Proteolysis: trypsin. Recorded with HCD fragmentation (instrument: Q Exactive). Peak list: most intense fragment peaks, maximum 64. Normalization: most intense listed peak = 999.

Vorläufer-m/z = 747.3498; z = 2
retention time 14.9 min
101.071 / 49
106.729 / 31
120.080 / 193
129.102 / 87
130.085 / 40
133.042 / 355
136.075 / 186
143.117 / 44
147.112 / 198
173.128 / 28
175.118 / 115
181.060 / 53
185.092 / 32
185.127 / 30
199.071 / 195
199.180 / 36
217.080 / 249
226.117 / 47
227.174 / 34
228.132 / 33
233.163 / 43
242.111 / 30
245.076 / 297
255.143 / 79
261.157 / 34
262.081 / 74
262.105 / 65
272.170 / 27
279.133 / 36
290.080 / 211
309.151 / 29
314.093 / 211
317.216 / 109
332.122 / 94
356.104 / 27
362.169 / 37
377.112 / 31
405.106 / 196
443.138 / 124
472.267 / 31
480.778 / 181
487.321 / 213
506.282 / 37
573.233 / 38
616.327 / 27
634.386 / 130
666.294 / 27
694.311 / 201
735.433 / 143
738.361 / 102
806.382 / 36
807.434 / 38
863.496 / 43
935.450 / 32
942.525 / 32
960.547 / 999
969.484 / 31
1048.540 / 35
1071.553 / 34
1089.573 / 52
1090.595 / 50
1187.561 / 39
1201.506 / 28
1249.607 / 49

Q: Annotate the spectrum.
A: {"imm. Q": 101.071, "imm. F": 120.080, "y1-H2O": 129.102, "y1-NH3": 130.085, "imm. C(cam)": 133.042, "y1": 147.112, "a2": 217.080, "internal PQ": 226.117, "internal GLG": 228.132, "b2": 245.076, "internal EC[Carbamidomethyl]": 290.080, "y3": 317.216, "a3": 377.112, "b3": 405.106, "y9-NH3^2+": 472.267, "y9^2+": 480.778, "y5": 487.321, "y6": 634.386, "y7": 735.433, "y8": 863.496, "y9-H2O": 942.525, "y9": 960.547, "y10": 1089.573, "y11": 1249.607}

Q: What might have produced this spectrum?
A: DEC[Carbamidomethyl]EPQTFGLGIK (99%)

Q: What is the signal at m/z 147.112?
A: mz=147.112; ion=y1; description=the last residue (K), charge 1+

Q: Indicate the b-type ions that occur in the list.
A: b2 and b3.

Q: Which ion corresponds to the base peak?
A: m/z 960.547, ion y9, the last 9 residues (PQTFGLGIK), charge 1+.

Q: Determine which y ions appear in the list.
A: y1, y3, y5, y6, y7, y8, y9, y10 and y11.